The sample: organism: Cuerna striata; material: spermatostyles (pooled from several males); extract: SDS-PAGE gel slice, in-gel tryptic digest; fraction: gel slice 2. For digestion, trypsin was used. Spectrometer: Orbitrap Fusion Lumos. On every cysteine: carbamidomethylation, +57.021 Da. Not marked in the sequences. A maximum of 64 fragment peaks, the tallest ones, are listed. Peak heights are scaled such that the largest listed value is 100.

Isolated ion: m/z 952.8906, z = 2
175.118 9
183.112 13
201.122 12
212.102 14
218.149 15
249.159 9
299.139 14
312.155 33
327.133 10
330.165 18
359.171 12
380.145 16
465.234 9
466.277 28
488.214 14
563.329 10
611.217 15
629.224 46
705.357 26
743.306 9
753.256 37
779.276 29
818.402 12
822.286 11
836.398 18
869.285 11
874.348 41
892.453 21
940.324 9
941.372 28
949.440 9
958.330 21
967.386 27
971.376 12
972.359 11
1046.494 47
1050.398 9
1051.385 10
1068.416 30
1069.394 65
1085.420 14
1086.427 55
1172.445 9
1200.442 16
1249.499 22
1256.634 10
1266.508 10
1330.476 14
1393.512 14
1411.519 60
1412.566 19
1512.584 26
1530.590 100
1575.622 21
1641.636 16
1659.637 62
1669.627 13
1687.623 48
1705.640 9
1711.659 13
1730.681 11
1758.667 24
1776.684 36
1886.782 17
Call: LSEYYYPDMPNFEAK with a calcium ion in place of two protons (+37.947 Da); the site is not settled, probability 0.90
Fragment matches: 183.112: b2-H2O; 201.122: b2; 218.149: y2; 312.155: b3-H2O; 330.165: b3; 359.171: int(PNF); 380.145: int(SEY); 488.214: int(PNFE); 705.357: y6; 818.402: y7-H2O; 836.398: y7; 971.376: y8-H2O; 972.359: y8-NH3; 1051.385: b8-H2O; 1068.416: y9-H2O; 1069.394: b8; 1086.427: y9; 1200.442: b9; 1249.499: y10; 1393.512: b11-H2O; 1411.519: b11; 1412.566: y11; 1575.622: y12; 1659.637: a13; 1669.627: b13-H2O; 1687.623: b13; 1730.681: a14; 1758.667: b14